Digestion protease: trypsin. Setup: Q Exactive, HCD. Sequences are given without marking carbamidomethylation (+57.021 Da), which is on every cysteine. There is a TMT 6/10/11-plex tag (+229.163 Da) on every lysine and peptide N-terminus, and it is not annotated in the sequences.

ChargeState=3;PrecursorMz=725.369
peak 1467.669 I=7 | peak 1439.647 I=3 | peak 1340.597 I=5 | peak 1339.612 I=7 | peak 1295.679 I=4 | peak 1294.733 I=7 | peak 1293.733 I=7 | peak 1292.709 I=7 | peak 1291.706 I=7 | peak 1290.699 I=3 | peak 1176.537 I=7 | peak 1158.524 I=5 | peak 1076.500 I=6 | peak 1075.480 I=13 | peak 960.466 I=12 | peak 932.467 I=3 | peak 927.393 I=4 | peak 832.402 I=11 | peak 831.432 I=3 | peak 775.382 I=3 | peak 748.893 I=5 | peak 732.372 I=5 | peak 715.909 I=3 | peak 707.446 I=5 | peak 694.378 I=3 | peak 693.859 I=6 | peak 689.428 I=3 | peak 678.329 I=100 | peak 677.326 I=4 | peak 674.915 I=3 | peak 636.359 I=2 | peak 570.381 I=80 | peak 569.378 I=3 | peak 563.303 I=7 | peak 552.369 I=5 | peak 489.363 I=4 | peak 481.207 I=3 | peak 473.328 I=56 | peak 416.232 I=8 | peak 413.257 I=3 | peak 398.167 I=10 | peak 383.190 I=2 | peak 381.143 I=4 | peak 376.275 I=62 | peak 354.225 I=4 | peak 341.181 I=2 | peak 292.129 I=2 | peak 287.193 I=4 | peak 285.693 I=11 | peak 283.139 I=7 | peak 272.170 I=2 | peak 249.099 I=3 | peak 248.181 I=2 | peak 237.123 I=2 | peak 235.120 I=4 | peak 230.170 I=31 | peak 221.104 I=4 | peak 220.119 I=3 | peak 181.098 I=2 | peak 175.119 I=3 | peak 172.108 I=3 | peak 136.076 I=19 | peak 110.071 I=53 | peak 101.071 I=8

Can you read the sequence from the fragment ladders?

The precursor is at m/z 725.369, its charge is 3+, and its neutral mass is 2173.085 Da.

Stepping through the y ions from the C-terminus, beginning from water plus a proton (19.018):
y1 376.275: +357.257 = K(+229.16)
y2 473.328: +97.053 = P
y3 570.381: +97.053 = P
y4 707.446: +137.065 = H
From the final y ion to the whole peptide (MH+): 1466.65 = a gap that this step does not resolve

We read the b series from the N-terminus, starting from a proton (1.007):
b1 287.193: +286.186 = G with the terminal +229.16
b2 416.232: +129.039 = E
b3 563.303: +147.071 = F
b4 678.329: +115.026 = D
b5 775.382: +97.053 = P
b6 832.402: +57.020 = G
b7 960.466: +128.064 = Q
b8 1075.480: +115.014 = D
b9 1176.537: +101.057 = T
b10 1339.612: +163.075 = Y
b11 1467.669: +128.057 = Q

Matched peptide: GEFDPGQDTYQHPPK. Calculated mass: 2173.085 Da.

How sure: 99%
Interpreted peaks: {"101.07": "Q immonium", "110.07": "H immonium", "136.08": "Y immonium", "230.17": "cleaved tag", "235.12": "int HP", "283.14": "int PGQ", "285.69": "y3^2", "287.19": "b1", "292.13": "int YQ", "354.23": "y4^2", "376.28": "y1", "398.17": "int DPGQ", "416.23": "b2", "473.33": "y2", "552.37": "y3-H2O", "563.30": "b3", "570.38": "y3", "678.33": "b4", "689.43": "y4-H2O", "707.45": "y4", "748.89": "y11^2", "775.38": "b5", "832.40": "b6", "932.47": "a7", "960.47": "b7", "1075.48": "b8", "1158.52": "b9-H2O", "1176.54": "b9", "1339.61": "b10", "1467.67": "b11"}